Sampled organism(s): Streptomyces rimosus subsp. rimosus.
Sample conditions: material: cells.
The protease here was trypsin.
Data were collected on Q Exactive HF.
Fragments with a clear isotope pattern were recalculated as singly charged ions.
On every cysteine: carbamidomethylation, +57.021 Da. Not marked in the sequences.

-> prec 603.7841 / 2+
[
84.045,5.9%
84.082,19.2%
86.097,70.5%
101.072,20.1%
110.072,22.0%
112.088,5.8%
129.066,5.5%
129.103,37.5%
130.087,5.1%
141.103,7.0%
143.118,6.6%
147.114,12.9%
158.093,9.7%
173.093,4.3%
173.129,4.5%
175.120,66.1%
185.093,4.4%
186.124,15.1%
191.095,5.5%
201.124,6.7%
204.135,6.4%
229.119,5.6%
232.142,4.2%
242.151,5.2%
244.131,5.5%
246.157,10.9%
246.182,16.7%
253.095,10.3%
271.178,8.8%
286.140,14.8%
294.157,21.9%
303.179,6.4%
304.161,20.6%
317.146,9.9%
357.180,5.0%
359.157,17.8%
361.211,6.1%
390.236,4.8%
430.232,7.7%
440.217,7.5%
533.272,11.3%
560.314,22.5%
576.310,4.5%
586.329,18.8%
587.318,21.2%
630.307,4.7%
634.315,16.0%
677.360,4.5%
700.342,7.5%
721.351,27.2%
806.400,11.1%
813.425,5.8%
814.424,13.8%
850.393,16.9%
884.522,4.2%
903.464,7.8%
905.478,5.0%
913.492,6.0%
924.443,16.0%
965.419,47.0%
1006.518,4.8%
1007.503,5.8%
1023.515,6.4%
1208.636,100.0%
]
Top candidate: AGIDESTGTEAR
Confidence in the match: secure
Elemental formula: C47H79N15O22
Calculated mass: 1205.5524 Da
Error: +1.0 ppm
Matched intensity: 39%
Backbone bonds with an ion: 8 of 11
Peak identities: 84.045: imm E-H2O, 86.097: imm L/I, 101.072: a2, 112.088: imm R-NH3, 129.066: b2, 158.093: y1-NH3, 175.120: y1, 242.151: b3, 246.157: y2, 286.140: internal-GID, 357.180: b4, 359.157: internal-GTEA, 533.272: y5, 634.315: y6, 721.351: y7, 850.393: y8, 965.419: y9